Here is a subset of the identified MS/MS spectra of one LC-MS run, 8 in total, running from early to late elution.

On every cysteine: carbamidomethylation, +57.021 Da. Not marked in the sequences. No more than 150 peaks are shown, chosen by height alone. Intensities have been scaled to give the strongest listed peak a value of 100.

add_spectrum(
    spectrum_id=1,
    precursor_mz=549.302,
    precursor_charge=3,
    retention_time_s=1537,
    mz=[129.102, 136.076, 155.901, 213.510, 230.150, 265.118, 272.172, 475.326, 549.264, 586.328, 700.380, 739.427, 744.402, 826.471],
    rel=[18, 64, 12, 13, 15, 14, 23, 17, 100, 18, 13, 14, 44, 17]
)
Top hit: LRSTAGTGYTYVTKK
Chance of being right: 0.90
Share of listed intensity explained: 54%
Bond coverage: 4 of 14
Observed mass: 1644.884 Da
Matched peaks:
129.102: y1-H2O
136.076: imm(Y)
230.150: int(TK)
265.118: int(YT)
475.326: y4
586.328: b6
739.427: y6
744.402: b8

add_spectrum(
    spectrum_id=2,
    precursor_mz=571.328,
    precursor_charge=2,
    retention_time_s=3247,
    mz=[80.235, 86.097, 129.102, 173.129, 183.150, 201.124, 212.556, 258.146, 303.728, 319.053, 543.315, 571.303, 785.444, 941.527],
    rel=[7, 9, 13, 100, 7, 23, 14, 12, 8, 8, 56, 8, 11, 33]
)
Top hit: TVGVLEPGIEK
Chance of being right: 0.90
Share of listed intensity explained: 83%
Bond coverage: 4 of 10
Observed mass: 1140.641 Da
Matched peaks:
86.097: imm(L/I)
129.102: y1-H2O
173.129: a2
201.124: b2
258.146: b3
543.315: y5
785.444: y7
941.527: y9

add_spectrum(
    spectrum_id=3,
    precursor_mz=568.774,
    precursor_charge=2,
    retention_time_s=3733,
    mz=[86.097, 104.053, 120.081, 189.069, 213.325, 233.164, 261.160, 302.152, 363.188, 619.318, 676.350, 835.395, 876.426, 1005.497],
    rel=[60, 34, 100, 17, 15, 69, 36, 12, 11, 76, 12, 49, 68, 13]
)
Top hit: MGLSEPEAFR
Chance of being right: 0.90
Share of listed intensity explained: 63%
Bond coverage: 4 of 9
Observed mass: 1135.533 Da
Matched peaks:
86.097: imm(L/I)
104.053: imm(M)
120.081: imm(F)
189.069: b2
302.152: b3
619.318: y5
835.395: y7
1005.497: y9

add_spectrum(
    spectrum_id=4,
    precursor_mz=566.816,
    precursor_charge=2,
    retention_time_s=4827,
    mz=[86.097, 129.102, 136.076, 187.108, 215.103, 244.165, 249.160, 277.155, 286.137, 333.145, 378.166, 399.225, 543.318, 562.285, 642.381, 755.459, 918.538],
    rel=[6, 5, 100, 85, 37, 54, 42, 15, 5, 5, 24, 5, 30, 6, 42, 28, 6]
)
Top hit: DVYIVGELPK
Chance of being right: 0.99
Share of listed intensity explained: 97%
Bond coverage: 5 of 9
Observed mass: 1131.617 Da
Matched peaks:
86.097: imm(L/I)
129.102: y1-H2O
136.076: imm(Y)
187.108: a2
215.103: b2
244.165: y2
249.160: int(YI-CO)
277.155: int(YI)
286.137: int(VGE)
378.166: b3
399.225: int(IVGE)
543.318: y5
642.381: y6
755.459: y7

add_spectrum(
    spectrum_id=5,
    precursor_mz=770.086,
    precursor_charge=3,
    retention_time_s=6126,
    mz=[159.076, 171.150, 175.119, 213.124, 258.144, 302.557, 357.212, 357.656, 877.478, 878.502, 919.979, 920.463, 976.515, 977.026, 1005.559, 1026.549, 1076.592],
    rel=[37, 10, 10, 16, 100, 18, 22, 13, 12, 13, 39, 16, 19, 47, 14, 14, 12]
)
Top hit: SAVVIFSSDRGLAGAFNSQILR
Chance of being right: 0.90
Share of listed intensity explained: 64%
Bond coverage: 8 of 21
Observed mass: 2307.236 Da
Matched peaks:
159.076: b2
175.119: y1
258.144: b3
357.212: b4
877.478: y7
919.979: y17^2
976.515: y18^2
1005.559: y9
1076.592: y10

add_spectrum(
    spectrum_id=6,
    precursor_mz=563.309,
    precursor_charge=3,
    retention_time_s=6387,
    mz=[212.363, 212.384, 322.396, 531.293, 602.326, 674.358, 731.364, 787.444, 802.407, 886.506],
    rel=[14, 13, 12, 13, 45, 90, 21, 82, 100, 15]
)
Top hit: RLAAFDLVAEAENLR
Chance of being right: 0.90
Share of listed intensity explained: 90%
Bond coverage: 6 of 14
Observed mass: 1686.905 Da
Matched peaks:
531.293: y4
602.326: y5
674.358: b6
731.364: y6
787.444: b7
802.407: y7
886.506: b8

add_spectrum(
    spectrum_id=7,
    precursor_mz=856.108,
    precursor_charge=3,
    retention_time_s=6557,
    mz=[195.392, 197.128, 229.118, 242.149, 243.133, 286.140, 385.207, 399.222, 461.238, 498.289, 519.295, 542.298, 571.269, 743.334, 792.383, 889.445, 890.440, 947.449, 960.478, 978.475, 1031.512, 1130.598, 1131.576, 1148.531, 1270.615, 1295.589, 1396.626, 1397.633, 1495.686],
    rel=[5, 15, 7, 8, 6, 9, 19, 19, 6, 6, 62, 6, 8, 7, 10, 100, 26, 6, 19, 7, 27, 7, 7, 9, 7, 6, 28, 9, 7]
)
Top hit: IGVEVLPVYTVTFSNHTGYGAWR
Chance of being right: 0.90
Share of listed intensity explained: 31%
Bond coverage: 8 of 22
Observed mass: 2565.302 Da
Matched peaks:
286.140: int(GVE)
385.207: int(GVEV)
399.222: b4
461.238: int(PVYT)
498.289: b5
792.383: y7-H2O
947.449: y8
978.475: y17^2
1148.531: y10
1295.589: y11
1396.626: y12
1397.633: y12 13C
1495.686: y13

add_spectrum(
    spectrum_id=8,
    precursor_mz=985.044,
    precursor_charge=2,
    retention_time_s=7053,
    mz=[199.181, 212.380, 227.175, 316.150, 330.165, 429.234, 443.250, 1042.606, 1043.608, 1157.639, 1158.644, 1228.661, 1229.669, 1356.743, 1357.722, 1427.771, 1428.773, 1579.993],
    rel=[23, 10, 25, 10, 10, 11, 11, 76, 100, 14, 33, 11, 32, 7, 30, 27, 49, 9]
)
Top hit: ILTDVAQADPSWSIALLR
Chance of being right: 0.90
Share of listed intensity explained: 46%
Bond coverage: 7 of 17
Observed mass: 1968.073 Da
Matched peaks:
199.181: a2
227.175: b2
316.150: int(TDV)
330.165: int(LTD)
429.234: int(LTDV)
443.250: b4
1042.606: y9
1157.639: y10
1228.661: y11
1356.743: y12
1427.771: y13

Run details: The origin of the sample is Microbacterium sp. Shotgun proteomics of the bacterium Microbacterium sp. Viu2A exposed to 10 µM uranyl nitrate versus an unexposed control. Cells were sampled 30 min, 4 h and 24 h after exposure, and proteins were identified against a database derived from the strain's complete genome. Proteins separated briefly by SDS-PAGE, excised as polyacrylamide bands, trypsin-digested; peptides analysed by nanoLC-MS/MS on a Q Exactive HF with a 180-min gradient. Sample conditions: strain: Viu2A. Proteins were digested with trypsin. For these measurements the instrument was Q Exactive HF.